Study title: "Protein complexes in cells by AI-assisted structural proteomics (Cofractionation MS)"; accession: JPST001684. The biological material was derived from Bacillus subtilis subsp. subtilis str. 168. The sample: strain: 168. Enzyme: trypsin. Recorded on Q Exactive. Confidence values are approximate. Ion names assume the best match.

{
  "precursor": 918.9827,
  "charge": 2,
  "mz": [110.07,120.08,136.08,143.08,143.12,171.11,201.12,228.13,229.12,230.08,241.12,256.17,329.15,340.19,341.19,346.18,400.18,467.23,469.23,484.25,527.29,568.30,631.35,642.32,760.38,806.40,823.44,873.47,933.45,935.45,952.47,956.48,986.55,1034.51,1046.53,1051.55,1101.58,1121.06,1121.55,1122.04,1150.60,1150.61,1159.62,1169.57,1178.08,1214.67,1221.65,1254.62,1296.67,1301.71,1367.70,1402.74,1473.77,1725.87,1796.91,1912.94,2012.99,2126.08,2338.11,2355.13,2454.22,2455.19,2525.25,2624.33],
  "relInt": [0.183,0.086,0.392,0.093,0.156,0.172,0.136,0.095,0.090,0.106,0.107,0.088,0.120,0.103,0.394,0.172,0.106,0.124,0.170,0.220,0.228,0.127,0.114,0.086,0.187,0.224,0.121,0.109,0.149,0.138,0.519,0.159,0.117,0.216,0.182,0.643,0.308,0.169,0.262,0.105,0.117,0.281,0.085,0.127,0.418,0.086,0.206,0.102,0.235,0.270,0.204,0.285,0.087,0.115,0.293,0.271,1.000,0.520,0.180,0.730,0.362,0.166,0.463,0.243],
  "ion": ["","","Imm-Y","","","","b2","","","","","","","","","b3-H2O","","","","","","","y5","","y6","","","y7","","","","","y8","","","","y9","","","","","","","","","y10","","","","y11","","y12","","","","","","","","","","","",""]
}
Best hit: LSYATSLDLLEE(me)AIER
Certainty: possible
Other possibilities: LSYATSLDLLEEAIE(me)R [possible]
The fragments leave the site open.
Source protein: Aspartate aminotransferase (aspB, P53001)
Protein positions: 369-384
Taxon: Bacillus subtilis
Measured neutral mass: 1835.951 Da